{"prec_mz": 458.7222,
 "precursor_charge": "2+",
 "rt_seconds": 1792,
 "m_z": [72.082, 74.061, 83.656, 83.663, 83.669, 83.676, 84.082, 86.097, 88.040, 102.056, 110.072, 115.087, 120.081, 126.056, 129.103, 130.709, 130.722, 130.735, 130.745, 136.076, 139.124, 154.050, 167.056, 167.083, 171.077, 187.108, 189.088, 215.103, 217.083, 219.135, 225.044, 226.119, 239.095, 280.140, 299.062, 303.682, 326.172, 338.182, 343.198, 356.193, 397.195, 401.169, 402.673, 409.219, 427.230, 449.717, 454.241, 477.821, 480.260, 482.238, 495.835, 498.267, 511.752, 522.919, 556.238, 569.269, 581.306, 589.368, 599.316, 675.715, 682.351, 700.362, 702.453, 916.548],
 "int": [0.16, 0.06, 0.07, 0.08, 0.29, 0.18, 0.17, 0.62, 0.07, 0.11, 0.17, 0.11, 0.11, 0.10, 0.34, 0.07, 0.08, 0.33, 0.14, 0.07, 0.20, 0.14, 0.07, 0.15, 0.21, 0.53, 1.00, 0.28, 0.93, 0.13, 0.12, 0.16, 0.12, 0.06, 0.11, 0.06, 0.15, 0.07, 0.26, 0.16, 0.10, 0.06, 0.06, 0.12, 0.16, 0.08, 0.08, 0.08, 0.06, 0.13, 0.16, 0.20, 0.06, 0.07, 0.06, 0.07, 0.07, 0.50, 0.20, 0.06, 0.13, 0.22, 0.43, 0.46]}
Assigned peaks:
y2 +SL	219.135
y3 +H	356.193
y4 +A	427.230
y5 +A	498.267
y6 +T	599.316
y7 +T	700.362
b2 +SE	217.083
y3-18	338.182
y4-18	409.219
y5-18	480.260
y6-18	581.306
y7-18	682.351
b4-18	401.169
a2	189.088
p-18^2	449.717
internal AAH	280.140
immonium T	74.061
immonium L/I	86.097
immonium E	102.056
immonium H	110.072
Top candidate: SETTAAHSL
Match probability: 0.99
Modified residues: none
Formula: C37H61N11O16
Monoisotopic mass: 915.4298 Da
Explained intensity: 39%
Source protein: Serine/threonine-protein kinase Nek6 (NEK6, Q9HC98)
Observed mass: 915.430 Da
Stretches of unproven order: S1-E2, S8-L9

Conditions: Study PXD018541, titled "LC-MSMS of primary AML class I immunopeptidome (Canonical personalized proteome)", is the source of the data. Taxon: Homo sapiens. No protease was used to prepare these peptides. Instrument = Q Exactive HF.